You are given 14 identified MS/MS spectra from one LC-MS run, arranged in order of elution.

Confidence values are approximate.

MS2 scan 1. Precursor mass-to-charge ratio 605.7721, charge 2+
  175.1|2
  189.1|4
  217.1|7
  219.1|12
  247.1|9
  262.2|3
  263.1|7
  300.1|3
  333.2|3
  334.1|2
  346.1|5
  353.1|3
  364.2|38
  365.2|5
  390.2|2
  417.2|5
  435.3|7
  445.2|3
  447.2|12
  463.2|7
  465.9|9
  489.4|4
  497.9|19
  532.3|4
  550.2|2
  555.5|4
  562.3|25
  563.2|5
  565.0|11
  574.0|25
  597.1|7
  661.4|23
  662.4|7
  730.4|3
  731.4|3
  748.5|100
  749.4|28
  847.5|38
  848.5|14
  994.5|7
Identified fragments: 175.1: y1, 189.1: a2, 217.1: b2, 262.2: y2, 333.2: y3, 346.1: b3-H2O, 364.2: b3, 365.2: b3 iso1, 435.3: a4, 445.2: b4-H2O, 447.2: y4, 463.2: b4, 497.9: y9^2, 532.3: b5-H2O, 550.2: b5, 555.5: y10^2, 562.3: y5, 563.2: y5 iso1, 661.4: y6, 662.4: y6 iso1, 730.4: y7-H2O, 748.5: y7, 749.4: y7 iso1, 847.5: y8, 848.5: y8 iso1, 994.5: y9
First choice: TDM(ox)VSVDNASR 99%

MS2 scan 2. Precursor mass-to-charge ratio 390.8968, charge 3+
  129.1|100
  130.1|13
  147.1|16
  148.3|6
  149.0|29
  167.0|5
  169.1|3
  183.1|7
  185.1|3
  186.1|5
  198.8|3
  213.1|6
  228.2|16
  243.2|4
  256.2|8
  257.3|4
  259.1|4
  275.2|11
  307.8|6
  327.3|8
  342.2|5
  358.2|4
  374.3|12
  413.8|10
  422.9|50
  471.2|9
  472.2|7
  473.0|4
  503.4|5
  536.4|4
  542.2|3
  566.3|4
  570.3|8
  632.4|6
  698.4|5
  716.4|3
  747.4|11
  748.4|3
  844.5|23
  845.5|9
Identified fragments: 129.1: y1-H2O, 147.1: y1, 228.2: b2, 275.2: y2, 327.3: b3, 374.3: y3, 413.8: y7-H2O^2, 422.9: y7^2, 503.4: y4, 536.4: y9^2, 632.4: y5, 747.4: y6, 748.4: y6 iso1, 844.5: y7, 845.5: y7 iso1
First choice: VKVPDEEVKK 99%

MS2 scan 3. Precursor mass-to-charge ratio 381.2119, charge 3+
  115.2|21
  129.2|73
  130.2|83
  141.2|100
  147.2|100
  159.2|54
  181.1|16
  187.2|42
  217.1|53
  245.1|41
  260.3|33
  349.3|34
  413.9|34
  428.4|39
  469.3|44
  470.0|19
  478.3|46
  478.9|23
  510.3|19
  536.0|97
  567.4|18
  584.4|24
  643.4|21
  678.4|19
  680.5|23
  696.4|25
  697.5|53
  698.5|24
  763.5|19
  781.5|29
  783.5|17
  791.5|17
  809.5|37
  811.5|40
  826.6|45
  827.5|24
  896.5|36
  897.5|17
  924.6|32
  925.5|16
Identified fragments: 129.2: y1-H2O, 147.2: y1, 159.2: a2, 187.2: b2, 260.3: y2, 349.3: y6^2, 413.9: y7^2, 428.4: y4, 478.3: y8^2, 536.0: y9^2, 567.4: y5-NH3, 584.4: y5, 680.5: y6-NH3, 696.4: b6-H2O, 697.5: y6, 698.5: y6 iso1, 811.5: b7, 826.6: y7, 827.5: y7 iso1
First choice: ADEELRPALK 99%

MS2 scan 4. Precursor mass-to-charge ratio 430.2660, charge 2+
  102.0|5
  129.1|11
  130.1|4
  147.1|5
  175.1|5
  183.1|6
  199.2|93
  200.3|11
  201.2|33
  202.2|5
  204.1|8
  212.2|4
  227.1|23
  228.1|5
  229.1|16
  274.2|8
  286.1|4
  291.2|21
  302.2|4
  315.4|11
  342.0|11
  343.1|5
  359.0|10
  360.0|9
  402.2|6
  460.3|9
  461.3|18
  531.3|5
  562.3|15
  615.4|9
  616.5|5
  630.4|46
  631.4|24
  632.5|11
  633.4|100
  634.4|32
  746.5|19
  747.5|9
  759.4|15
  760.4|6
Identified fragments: 129.1: y1-H2O, 147.1: y1, 199.2: a2, 204.1: y2, 227.1: b2, 274.2: y3-NH3, 291.2: y3, 461.3: y5, 562.3: y6, 615.4: y7-H2O, 616.5: y7-H2O iso1, 633.4: y7, 634.4: y7 iso1, 746.5: y8, 747.5: y8 iso1
First choice: IIATGLSGK 99%

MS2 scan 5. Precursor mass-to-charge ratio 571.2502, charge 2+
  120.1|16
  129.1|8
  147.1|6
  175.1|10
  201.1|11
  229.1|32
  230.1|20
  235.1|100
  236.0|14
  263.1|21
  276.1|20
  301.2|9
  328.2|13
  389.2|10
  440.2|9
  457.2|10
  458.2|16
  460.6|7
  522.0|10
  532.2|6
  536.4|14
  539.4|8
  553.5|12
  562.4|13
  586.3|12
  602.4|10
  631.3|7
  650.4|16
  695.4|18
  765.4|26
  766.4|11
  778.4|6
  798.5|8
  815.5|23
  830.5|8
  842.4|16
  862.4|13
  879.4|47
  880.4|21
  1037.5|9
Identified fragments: 120.1: imm. F, 175.1: y1, 235.1: a2, 263.1: b2, 276.1: y2, 389.2: y3, 440.2: y7^2, 536.4: y4, 562.4: prec-H2O^2, 650.4: y5, 765.4: y6, 766.4: y6 iso1, 862.4: y7-NH3, 879.4: y7, 880.4: y7 iso1
First choice: DFNDNM(ox)LTR 99%

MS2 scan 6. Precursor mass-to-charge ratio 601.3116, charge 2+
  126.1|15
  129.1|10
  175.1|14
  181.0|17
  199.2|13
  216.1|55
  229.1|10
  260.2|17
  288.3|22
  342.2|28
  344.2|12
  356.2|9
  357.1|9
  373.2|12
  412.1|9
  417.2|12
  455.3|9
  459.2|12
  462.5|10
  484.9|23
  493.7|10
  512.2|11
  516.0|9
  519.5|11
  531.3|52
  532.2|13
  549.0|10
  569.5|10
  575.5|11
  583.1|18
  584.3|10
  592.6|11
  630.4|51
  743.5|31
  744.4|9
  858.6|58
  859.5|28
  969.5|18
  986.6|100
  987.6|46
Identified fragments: 175.1: y1, 199.2: b2-NH3, 216.1: b2, 288.3: y2, 344.2: b3, 417.2: y3, 459.2: b4, 484.9: y8-H2O^2, 493.7: y8^2, 531.3: y4, 532.2: y4 iso1, 549.0: y9-H2O^2, 592.6: prec-H2O^2, 630.4: y5, 743.5: y6, 744.4: y6 iso1, 858.6: y7, 859.5: y7 iso1, 969.5: y8-NH3, 986.6: y8, 987.6: y8 iso1
First choice: SQQDLVNEIR 99%

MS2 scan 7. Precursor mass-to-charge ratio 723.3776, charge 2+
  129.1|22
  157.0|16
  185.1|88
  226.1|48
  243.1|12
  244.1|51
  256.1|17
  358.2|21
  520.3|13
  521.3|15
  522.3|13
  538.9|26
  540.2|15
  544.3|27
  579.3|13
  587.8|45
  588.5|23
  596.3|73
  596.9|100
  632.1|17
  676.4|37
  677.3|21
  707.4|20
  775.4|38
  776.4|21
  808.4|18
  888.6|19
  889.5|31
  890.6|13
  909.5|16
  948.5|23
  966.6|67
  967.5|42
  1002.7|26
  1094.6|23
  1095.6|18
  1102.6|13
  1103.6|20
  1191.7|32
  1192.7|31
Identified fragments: 129.1: b2, 226.1: b3-NH3, 243.1: b3, 520.3: y4, 540.2: b6-H2O, 676.4: y6, 677.3: y6 iso1, 775.4: y7, 776.4: y7 iso1, 888.6: y8, 909.5: b10-NH3, 1102.6: y10
First choice: AGNTTLLVGVDEEK 90%

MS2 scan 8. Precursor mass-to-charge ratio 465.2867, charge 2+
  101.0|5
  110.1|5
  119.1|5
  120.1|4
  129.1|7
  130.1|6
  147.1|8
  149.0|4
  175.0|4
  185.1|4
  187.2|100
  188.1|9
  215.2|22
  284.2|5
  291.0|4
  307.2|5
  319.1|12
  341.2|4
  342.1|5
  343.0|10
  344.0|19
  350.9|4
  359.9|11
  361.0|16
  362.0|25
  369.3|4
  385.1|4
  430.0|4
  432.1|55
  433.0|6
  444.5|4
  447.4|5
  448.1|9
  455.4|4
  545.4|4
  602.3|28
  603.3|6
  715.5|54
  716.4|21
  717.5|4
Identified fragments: 129.1: y1-H2O, 147.1: y1, 187.2: a2, 215.2: b2, 319.1: y3, 385.1: b4, 432.1: y4, 433.0: y4 iso1, 545.4: y5, 602.3: y6, 603.3: y6 iso1, 715.5: y7, 716.4: y7 iso1
First choice: TIIGIIGDK 99%

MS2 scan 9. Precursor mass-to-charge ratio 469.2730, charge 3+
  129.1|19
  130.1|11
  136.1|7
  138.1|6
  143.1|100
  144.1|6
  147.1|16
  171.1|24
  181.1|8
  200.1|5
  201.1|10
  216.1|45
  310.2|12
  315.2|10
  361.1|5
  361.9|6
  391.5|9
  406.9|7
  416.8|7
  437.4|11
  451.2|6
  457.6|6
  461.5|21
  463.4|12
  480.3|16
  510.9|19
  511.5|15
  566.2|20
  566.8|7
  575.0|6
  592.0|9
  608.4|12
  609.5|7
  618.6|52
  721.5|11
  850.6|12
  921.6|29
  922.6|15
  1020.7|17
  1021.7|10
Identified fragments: 129.1: y1-H2O, 136.1: imm. Y, 143.1: a2, 147.1: y1, 171.1: b2, 310.2: y2, 361.1: y6^2, 416.8: y7-H2O^2, 461.5: y8^2, 480.3: y4, 510.9: y9^2, 575.0: y10^2, 608.4: y5, 609.5: y5 iso1, 618.6: y11^2, 721.5: y6, 850.6: y7, 921.6: y8, 922.6: y8 iso1, 1020.7: y9, 1021.7: y9 iso1
First choice: GLSQVAEIKGIYK 99%

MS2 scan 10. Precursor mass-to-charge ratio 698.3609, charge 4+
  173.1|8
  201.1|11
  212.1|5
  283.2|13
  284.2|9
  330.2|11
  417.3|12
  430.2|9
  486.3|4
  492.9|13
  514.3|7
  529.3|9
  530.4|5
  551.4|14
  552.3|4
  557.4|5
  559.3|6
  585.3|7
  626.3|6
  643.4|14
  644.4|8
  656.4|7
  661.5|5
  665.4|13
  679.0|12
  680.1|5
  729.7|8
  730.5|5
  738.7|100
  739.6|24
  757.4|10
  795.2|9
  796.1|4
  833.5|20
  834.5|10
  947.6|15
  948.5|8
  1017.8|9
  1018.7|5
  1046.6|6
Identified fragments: 173.1: a2, 201.1: b2, 284.2: y2, 330.2: b3, 417.3: y8^2, 486.3: a5, 492.9: y14^3, 514.3: b5, 551.4: y5, 552.3: y5 iso1, 557.4: a6, 585.3: b6, 656.4: b7, 661.5: y12^2, 665.4: y6, 679.0: y19^3, 738.7: y14^2, 757.4: b8, 795.2: y15^2, 833.5: y8, 834.5: y8 iso1, 947.6: y9, 948.5: y9 iso1, 1017.8: y19^2, 1046.6: y10
First choice: AEELAAATPNSFIPGQFVNPANPAVHK 99%

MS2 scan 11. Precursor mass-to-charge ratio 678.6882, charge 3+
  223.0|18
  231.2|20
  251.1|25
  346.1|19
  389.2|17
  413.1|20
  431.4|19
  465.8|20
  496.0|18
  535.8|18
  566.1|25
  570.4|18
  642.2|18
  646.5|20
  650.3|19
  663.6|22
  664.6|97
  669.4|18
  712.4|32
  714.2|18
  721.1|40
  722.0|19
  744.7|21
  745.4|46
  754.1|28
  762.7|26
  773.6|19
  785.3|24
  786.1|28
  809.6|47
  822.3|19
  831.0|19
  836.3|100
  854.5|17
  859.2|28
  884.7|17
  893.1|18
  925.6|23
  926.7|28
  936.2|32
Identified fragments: 223.0: a2, 251.1: b2, 346.1: b3-H2O, 570.4: y10^2, 664.6: y12^2, 712.4: y6, 721.1: y13^2, 836.3: y15^2, 925.6: y8, 936.2: y17^2
First choice: YSITELSTTLNVTDHALR 99%

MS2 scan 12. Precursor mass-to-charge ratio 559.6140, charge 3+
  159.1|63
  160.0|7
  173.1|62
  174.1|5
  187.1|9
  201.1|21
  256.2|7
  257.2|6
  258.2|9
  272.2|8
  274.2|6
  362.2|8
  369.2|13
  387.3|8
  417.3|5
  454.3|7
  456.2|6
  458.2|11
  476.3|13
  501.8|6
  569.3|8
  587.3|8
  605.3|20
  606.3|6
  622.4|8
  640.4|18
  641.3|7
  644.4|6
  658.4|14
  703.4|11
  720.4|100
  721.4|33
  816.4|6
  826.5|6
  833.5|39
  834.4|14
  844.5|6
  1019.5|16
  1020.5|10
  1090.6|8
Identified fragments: 159.1: imm. W, 173.1: a2, 201.1: b2, 258.2: y2-NH3, 362.2: y3, 369.2: b3-H2O, 387.3: b3, 417.3: y7^2, 456.2: b4-H2O, 458.2: y4-H2O, 476.3: y4, 569.3: b5-H2O, 587.3: b5 or y5-H2O, 605.3: y5, 606.3: y5 iso1, 640.4: b6-H2O, 641.3: b6-H2O iso1, 658.4: b6, 703.4: y6-NH3, 720.4: y6, 721.4: y6 iso1, 816.4: y7-NH3, 826.5: b7-H2O, 833.5: y7, 834.4: y7 iso1, 844.5: b7, 1019.5: y8, 1020.5: y8 iso1, 1090.6: y9
First choice: TVWSLAWIDENSQK 99%

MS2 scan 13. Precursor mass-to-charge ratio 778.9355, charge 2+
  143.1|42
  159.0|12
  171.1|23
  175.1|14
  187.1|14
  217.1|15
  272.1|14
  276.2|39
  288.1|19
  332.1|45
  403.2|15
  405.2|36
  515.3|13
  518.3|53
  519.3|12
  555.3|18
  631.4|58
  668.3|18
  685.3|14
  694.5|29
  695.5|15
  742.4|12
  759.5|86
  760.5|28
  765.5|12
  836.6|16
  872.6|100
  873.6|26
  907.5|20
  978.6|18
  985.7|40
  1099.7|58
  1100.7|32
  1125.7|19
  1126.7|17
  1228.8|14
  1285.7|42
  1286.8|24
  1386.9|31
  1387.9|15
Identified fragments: 143.1: a2, 171.1: b2, 175.1: y1, 272.1: b3, 276.2: y2, 405.2: y3, 518.3: y4, 519.3: y4 iso1, 555.3: b6-NH3, 631.4: y5, 668.3: b7-NH3, 685.3: b7, 742.4: y6-NH3, 759.5: y6, 760.5: y6 iso1, 872.6: y7, 873.6: y7 iso1, 985.7: y8, 1099.7: y9, 1100.7: y9 iso1, 1228.8: y10, 1285.7: y11, 1286.8: y11 iso1, 1386.9: y12, 1387.9: y12 iso1
First choice: GITGENLLQILETR 99%

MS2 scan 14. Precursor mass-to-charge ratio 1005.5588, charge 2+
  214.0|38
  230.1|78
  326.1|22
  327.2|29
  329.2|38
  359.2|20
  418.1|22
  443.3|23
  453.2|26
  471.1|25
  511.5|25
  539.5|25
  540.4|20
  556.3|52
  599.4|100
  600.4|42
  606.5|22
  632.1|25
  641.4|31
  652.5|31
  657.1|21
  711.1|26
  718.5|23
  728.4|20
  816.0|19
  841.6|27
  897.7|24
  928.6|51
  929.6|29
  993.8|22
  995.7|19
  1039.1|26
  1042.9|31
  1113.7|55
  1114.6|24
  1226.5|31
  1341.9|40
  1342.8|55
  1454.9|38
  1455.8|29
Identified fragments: 230.1: b2, 329.2: b3, 443.3: b4, 556.3: b5, 599.4: y5, 600.4: y5 iso1, 641.4: a6, 652.5: b6-NH3, 728.4: y6, 841.6: y7, 897.7: b8, 928.6: y8, 929.6: y8 iso1, 1042.9: y9, 1113.7: y10, 1114.6: y10 iso1, 1341.9: y12, 1454.9: y13, 1455.8: y13 iso1
First choice: TQVNLIDIANSIEPLLEK 99%

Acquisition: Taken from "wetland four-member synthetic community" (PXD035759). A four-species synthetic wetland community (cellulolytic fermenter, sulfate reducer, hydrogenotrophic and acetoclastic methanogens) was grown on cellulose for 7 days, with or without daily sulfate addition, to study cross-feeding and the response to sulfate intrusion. Cell pellets lysed in SDS/DTT buffer at 60 °C, TCA/acetone precipitation, filter-aided sample preparation with Trypsin/LysC digestion; 2D-LC-MS/MS, label-free, on an Orbitrap instrument. Conditions of this sample: organism: Ruminiclostridium cellulolyticum + Desulfovibrio vulgaris + Methanospirillum hungatei + Methanosaeta concilii; strain: H10 + Hildenborough + JF-1 + GP6; material: cells (quad-culture cell pellet); medium: modified VM medium with 10 g/L cellulose. Digestion enzyme: trypsin. The mass spectrometer used was LTQ Orbitrap Elite, with HCD as the fragmentation method. Fragment m/z values are accurate only to about 0.5.